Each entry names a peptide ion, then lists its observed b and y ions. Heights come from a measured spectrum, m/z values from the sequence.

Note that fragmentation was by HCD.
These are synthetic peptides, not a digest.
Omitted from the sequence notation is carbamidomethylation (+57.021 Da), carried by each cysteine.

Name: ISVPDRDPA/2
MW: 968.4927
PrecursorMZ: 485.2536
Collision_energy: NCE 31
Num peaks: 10
187.108 4 y2+
201.123 14 b2+
335.661 24 y6++
385.196 3 y7++
458.236 7 y4+
573.263 6 y5+
670.315 100 y6+
769.384 14 y7+
783.400 2 b7+
856.416 23 y8+

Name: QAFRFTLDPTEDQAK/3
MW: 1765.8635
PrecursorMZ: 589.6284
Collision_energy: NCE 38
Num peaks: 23
147.113 53 y1+
200.103 18 b2+
218.150 45 y2+
252.140 1 b4++
346.208 41 y3+
347.171 4 b3+
376.198 3 b6++
394.693 59 y7++
461.235 55 y4+
490.253 1 b8++
503.272 9 b4+
590.278 58 y5+
650.341 4 b5+
691.326 93 y6+
710.857 3 y12++
751.389 18 b6+
784.391 4 y13++
788.378 100 y7+
819.910 3 y14++
864.473 11 b7+
903.405 11 y8+
979.500 41 b8+
1016.490 3 y9+

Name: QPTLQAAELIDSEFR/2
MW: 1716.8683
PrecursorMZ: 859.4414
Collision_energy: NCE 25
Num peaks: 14
175.119 12 y1+
322.187 12 y2+
440.250 12 b4+
538.262 31 y4+
639.820 12 y11++
653.289 44 y5+
766.373 38 y6+
879.457 38 y7+
1008.500 56 y8+
1079.537 81 y9+
1150.574 100 y10+
1278.632 50 y11+
1391.717 6 y12+
1492.764 12 y13+

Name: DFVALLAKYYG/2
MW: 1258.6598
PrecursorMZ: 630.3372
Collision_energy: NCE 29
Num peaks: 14
239.103 23 y2+
263.103 100 b2+
362.171 45 b3+
402.166 8 y3+
433.208 34 b4+
530.261 20 y4+
546.292 14 b5+
601.298 24 y5+
659.376 7 b6+
714.382 15 y6+
730.413 8 b7+
827.466 11 y7+
898.503 11 y8+
1021.572 9 b9+

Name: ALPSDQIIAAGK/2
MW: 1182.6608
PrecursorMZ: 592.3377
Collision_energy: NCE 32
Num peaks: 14
147.113 2 y1+
185.128 6 b2+
204.134 6 y2+
275.171 5 y3+
346.208 8 y4+
459.293 7 y5+
500.277 100 y10++
556.819 1 y11++
572.377 5 y6+
700.435 3 y7+
725.383 4 b7+
815.462 12 y8+
902.494 21 y9+
999.547 21 y10+